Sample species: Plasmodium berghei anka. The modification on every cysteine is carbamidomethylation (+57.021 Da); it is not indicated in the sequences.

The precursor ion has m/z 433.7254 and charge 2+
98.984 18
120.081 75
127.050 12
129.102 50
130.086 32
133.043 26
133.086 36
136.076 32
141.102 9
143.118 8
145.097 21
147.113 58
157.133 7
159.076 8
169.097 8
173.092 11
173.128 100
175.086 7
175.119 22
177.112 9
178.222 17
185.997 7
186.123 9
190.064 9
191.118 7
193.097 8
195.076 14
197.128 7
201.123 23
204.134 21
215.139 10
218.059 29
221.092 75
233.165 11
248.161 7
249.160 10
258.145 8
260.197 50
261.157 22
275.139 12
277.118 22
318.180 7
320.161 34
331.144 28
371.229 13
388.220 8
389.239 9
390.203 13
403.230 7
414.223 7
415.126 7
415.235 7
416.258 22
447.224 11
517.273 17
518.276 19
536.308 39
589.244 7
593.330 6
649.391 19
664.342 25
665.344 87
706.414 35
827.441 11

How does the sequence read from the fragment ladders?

The 2+ precursor at m/z 433.7254 corresponds to a neutral mass of 865.436 Da.

Here is the y series, read from the C-terminus and starting from water plus a proton (19.018):
y1 147.113: +128.095 = K
y2 260.197: +113.084 = L/I
y3 389.239: +129.042 = E
y4 536.308: +147.069 = F
y5 649.391: +113.083 = L/I
y6 706.414: +57.023 = G
From the last y ion to the whole peptide (MH+): 160.03 = C(+57.02)

b series, N-terminal residue first, counted from a proton (1.007):
b2 218.059: +217.052 = a gap consistent with C(+57.02) + G
b3 331.144: +113.085 = L/I

It matches CGLFEIK, which is 865.437 Da by calculation. Telling L from I takes more than these masses.

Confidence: 99%
Ions assigned: 147.11 is y1+; 260.20 is y2+; 389.24 is y3+; 536.31 is y4+; 649.39 is y5+; 706.41 is y6+; 218.06 is b2+; 331.14 is b3+; 129.10 is y1-H2O+; 130.09 is y1-NH3+; 371.23 is y3-H2O+; 589.24 is b5-H2O+; 133.04 is a1+; 190.06 is a2+; 318.18 is int. GLF; 390.20 is int. LFE; 447.22 is int. GLFE; 120.08 is immonium F